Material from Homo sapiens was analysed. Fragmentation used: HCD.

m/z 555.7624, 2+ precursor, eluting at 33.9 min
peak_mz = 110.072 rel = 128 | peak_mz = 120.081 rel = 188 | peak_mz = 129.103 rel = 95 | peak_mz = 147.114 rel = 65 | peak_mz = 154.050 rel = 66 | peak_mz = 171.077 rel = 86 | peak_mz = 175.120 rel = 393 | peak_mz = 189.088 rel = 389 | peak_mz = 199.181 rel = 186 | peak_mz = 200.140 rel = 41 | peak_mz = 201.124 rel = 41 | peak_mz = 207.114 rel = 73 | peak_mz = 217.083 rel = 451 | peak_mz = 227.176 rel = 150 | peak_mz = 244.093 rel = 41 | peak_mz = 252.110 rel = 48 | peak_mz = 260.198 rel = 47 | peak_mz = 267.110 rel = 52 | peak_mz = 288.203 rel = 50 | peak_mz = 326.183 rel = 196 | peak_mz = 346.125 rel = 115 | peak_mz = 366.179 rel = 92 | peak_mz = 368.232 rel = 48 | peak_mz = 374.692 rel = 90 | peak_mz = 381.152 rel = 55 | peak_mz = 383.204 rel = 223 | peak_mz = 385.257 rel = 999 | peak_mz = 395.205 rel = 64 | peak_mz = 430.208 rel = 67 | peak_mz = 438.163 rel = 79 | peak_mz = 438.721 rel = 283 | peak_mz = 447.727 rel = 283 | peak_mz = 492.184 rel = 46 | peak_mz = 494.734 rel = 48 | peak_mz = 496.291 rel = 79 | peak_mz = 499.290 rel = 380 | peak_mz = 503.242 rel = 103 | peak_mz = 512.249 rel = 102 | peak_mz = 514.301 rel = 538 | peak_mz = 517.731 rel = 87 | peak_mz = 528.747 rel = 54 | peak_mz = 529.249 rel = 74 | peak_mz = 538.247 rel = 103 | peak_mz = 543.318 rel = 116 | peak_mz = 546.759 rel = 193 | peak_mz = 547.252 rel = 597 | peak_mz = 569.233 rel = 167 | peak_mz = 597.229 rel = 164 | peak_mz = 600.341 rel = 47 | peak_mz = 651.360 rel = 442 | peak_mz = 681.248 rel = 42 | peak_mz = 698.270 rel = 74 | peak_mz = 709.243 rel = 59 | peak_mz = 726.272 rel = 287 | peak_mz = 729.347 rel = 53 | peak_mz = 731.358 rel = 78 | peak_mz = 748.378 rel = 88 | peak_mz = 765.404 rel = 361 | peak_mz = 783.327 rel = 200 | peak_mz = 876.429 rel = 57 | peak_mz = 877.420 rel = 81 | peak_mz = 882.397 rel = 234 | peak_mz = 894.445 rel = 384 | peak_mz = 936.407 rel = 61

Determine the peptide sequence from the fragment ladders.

Precursor m/z 555.7624 at 2+ works out to 1109.510 Da neutral mass.

y ladder, read from the C-terminal end, beginning with water plus a proton (19.018):
y1 175.120: +156.102 = R
y2 288.203: +113.083 = L/I
y3 385.257: +97.054 = P
y4 514.301: +129.044 = E
y5 651.360: +137.059 = H
y6 765.404: +114.044 = N
y7 894.445: +129.041 = E
Between the last y ion and the whole peptide (MH+): 216.07 = a gap that could be D + T, or E + S

The b series is read from the N-terminus and starts from a proton (1.007):
b2 217.083: +216.076 = a gap that could be D + T, or E + S
b3 346.125: +129.042 = E
b5 597.229: +251.104 = a gap that could be H + N
b6 726.272: +129.043 = E
b8 936.407: +210.135 = a gap that could be L/I + P
From the final b ion to the whole peptide (MH+ minus water): 156.10 = R

So far the sequence reads [gap 216.076]ENHEPLR, with masses in place of the unread parts. L is written for L/I.

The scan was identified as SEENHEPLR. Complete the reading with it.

216.076 Da is SE, whose residues add up to 216.075.
The whole peptide comes to 1109.510 Da, against 1109.510 measured.

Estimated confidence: 99%
Peak labels: 110.072 [imm. H], 175.120 [y1], 189.088 [a2], 217.083 [b2], 244.093 [internal EN], 252.110 [internal NH], 267.110 [internal HE], 288.203 [y2], 326.183 [y5(2+)], 346.125 [b3], 368.232 [y3-NH3], 374.692 [y6-NH3(2+)], 381.152 [internal ENH], 383.204 [y6(2+)], 385.257 [y3], 438.721 [y7-H2O(2+)], 447.727 [y7(2+)], 496.291 [y4-H2O], 503.242 [y8-H2O(2+)], 512.249 [y8(2+)], 514.301 [y4], 546.759 [p-H2O(2+)], 547.252 [p-NH3(2+)], 569.233 [a5], 597.229 [b5], 651.360 [y5], 709.243 [b6-NH3], 726.272 [b6], 748.378 [y6-NH3], 765.404 [y6], 876.429 [y7-H2O], 877.420 [y7-NH3], 894.445 [y7], 936.407 [b8]